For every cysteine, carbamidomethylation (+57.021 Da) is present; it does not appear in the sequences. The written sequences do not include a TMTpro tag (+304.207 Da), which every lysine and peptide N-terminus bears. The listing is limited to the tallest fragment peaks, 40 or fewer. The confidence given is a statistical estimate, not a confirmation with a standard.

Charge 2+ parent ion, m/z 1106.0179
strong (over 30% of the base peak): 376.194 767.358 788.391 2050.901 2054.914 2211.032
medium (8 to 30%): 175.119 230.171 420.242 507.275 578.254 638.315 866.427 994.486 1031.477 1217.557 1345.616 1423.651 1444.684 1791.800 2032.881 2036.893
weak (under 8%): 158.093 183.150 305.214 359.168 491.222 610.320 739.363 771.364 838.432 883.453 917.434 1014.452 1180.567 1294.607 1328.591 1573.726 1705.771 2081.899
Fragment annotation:
175.119  y1+
376.194  y4+
491.222  y5+
578.254  y6+
788.391  y8+
917.434  y9+
1031.477  y10+
1217.557  y11+
1345.616  y12+
1444.684  y13+
1573.726  y14+
1791.800  y16+
420.242  b1+
507.275  b2+
638.315  b3+
767.358  b4+
866.427  b5+
994.486  b6+
1180.567  b7+
1294.607  b8+
1423.651  b9+
158.093  y1-NH3+
359.168  y4-NH3+
771.364  y8-NH3+
1014.452  y10-NH3+
1328.591  y12-NH3+
610.320  a3+
739.363  a4+
838.432  a5+
2211.032  precursor+
305.214  intact tag
Possible identities:
#1 DSMEVQWNEPISDGGSR [0.99]
Chemical formula: C86[13C]7H144N24[15N]2O34S
Mass error: -1.0 ppm
Share of listed intensity explained: 80%
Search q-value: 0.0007
From protein: Titin (TTN, Q8WZ42)
Location: 23282-23298
Species: Homo sapiens
Order not fixed by the main ion series: P10-I11, G14-S16

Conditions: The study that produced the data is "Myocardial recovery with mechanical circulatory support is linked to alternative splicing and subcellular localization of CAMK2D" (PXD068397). Organism of origin: Homo sapiens. Digestion protease: trypsin. Mass spectrometer used: Q Exactive HF-X. Where isotope peaks gave a fragment's charge, it was converted to its singly charged m/z.